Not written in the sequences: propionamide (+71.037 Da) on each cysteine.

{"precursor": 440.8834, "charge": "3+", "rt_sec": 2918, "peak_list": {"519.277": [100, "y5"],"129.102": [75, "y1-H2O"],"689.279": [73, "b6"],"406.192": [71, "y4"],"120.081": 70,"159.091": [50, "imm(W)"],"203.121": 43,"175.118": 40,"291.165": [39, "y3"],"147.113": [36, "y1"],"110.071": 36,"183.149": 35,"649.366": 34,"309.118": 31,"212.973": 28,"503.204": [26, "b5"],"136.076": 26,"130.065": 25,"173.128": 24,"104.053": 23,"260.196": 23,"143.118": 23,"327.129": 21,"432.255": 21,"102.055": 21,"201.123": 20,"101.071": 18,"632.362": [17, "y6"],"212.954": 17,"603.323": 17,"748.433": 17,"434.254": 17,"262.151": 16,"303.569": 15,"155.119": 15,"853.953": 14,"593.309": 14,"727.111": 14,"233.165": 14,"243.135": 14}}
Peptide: KDGSDWILN(deam)GSK
Chance of being right: 99%
PTMs: deamidation on N9
Chemical formula: C57H89N15O21
Calculated monoisotopic mass: 1319.6357 Da
Error: -5.6 ppm
Explained intensity: 40%
Source protein: Long-chain specific acyl-CoA dehydrogenase, mitochondrial (ACADL, A0AAA9U0U6)
Location: 193-204
Order taken from the database: K1-D5, G10-S11

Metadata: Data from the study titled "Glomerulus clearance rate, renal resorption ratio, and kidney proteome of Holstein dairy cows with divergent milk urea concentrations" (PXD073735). The sample was prepared from Bos taurus. Sample details: strain: German Holstein; material: kidney cortex and medulla; medium: total mixed ration, 15% crude protein. Proteins were proteolysed with trypsin. Mass spectrometer: Q Exactive HF.